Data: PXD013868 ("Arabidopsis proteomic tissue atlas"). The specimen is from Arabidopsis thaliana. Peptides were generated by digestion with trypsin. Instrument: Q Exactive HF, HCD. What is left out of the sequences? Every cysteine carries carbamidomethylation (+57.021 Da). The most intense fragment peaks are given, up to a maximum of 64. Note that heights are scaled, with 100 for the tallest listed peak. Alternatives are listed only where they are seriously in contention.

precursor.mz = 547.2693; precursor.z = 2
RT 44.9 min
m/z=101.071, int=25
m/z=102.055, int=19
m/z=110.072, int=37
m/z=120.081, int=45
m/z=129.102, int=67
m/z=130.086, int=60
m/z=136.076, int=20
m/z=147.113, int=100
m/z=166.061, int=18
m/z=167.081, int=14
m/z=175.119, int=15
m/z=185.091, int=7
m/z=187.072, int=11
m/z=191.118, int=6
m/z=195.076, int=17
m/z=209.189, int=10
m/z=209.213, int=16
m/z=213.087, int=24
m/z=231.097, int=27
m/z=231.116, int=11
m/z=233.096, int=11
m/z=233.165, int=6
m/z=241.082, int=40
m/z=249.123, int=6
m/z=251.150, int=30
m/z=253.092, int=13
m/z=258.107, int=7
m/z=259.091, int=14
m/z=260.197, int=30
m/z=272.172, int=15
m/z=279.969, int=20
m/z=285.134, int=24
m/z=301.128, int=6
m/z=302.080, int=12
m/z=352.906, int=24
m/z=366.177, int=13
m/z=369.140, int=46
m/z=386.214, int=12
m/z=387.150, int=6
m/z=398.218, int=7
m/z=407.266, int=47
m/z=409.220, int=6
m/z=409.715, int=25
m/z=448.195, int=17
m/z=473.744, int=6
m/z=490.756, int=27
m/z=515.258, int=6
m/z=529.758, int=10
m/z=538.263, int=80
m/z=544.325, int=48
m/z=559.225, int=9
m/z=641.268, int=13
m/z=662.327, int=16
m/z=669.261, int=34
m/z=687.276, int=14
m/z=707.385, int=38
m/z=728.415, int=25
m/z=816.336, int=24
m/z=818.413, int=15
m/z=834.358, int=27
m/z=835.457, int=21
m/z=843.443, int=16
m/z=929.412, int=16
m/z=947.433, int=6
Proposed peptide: EEQYHFIK
Confidence in the match: 99%
Theoretical neutral mass: 1092.5240 Da | Precursor error: +0.0 ppm | Order not shown by the fragments: none
Interpreted peaks: 147.11 y(1), 260.20 y(2), 407.27 y(3), 544.33 y(4), 707.39 y(5), 835.46 y(6), 259.09 b(2), 387.15 b(3), 687.28 b(5), 834.36 b(6), 947.43 b(7), 129.10 y(1)-H2O, 130.09 y(1)-NH3, 818.41 y(6)-NH3, 409.72 y(6)-NH3++, 473.74 y(7)-H2O++, 241.08 b(2)-H2O, 369.14 b(3)-H2O, 669.26 b(5)-H2O, 816.34 b(6)-H2O, 929.41 b(7)-H2O, 102.06 a(1), 231.10 a(2), 538.26 precursor-H2O++, 258.11 internal-EQ, 285.13 internal-HF, 301.13 internal-YH, 398.22 internal-HFI, 448.20 internal-YHF, 101.07 imm Q, 110.07 imm H, 120.08 imm F, 136.08 imm Y